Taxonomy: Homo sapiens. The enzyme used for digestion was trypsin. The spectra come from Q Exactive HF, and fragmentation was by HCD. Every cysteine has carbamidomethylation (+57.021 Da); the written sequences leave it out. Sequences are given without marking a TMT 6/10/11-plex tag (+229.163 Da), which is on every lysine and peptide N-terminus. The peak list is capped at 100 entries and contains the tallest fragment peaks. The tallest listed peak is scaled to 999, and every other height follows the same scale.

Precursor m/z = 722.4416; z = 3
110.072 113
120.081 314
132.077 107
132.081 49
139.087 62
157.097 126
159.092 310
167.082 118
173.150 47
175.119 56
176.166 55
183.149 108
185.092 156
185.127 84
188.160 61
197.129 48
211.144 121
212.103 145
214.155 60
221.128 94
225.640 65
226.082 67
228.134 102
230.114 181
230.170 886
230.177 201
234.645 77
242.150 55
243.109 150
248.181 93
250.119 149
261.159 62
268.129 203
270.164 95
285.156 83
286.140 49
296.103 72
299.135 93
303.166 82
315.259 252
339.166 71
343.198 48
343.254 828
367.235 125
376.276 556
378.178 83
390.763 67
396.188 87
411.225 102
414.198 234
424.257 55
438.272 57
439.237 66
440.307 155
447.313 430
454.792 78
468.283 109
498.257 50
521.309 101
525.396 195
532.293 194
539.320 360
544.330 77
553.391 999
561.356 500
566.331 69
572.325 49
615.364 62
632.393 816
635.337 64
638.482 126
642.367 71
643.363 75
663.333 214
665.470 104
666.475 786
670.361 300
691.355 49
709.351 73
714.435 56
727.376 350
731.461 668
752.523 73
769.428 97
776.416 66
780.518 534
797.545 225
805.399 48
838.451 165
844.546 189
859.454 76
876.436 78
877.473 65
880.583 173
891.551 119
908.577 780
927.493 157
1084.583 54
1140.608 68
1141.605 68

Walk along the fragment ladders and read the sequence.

With m/z 722.4416 and charge 3+, the precursor has a neutral mass of 2164.303 Da.

y ladder, starting at 19.018 for water plus a proton, read from the C-terminus:
y1 376.276: +357.258 = K(+229.16)
y2 447.313: +71.037 = A
y3 561.356: +114.043 = N
y4 632.393: +71.037 = A
y5 731.461: +99.068 = V
y6 844.546: +113.085 = L/I
Between the last y ion and the whole peptide (MH+): 1320.76 = a gap, left open

Beginning at a proton (1.007), read the b ions from the N-terminus:
b1 343.254: +342.247 = L/I with the terminal +229.16
b2 440.307: +97.053 = P
b3 553.391: +113.084 = L/I
b4 666.475: +113.084 = L/I
b5 780.518: +114.043 = N
b6 908.577: +128.059 = Q

Between the cleavages of b 908.577 and y 844.546, by the precursor mass: 413.19 = a gap, left open

These singly charged ions give only part of the sequence: LPLLNQ[413.19]LVANAK. Leu and Ile weigh the same, so both are written L.

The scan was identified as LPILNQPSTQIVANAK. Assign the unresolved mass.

Gap 413.19 -> PSTQ (413.191)
The whole peptide comes to 2164.299 Da, against 2164.303 measured.

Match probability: 99%
Peaks accounted for: 376.276 = y1, 447.313 = y2, 561.356 = y3, 632.393 = y4, 731.461 = y5, 844.546 = y6, 343.254 = b1, 440.307 = b2, 553.391 = b3, 666.475 = b4, 780.518 = b5, 908.577 = b6, 544.330 = y3-17, 615.364 = y4-17, 714.435 = y5-17, 891.551 = b6-17, 315.259 = a1, 525.396 = a3, 638.482 = a4, 752.523 = a5, 880.583 = a6, 157.097 = int. PS-28, 167.082 = int. PS-18, 183.149 = int. PI-28, 185.092 = int. PS, 211.144 = int. PI, 212.103 = int. TQ-18, 214.155 = int. QI-28, 228.134 = int. LN, 230.114 = int. TQ, 242.150 = int. QI, 243.109 = int. NQ, 268.129 = int. PST-18, 285.156 = int. VAN, 286.140 = int. PST, 343.198 = int. TQI, 414.198 = int. QPST, 438.272 = int. PILN, 566.331 = int. PILNQ, 230.170 = intact tag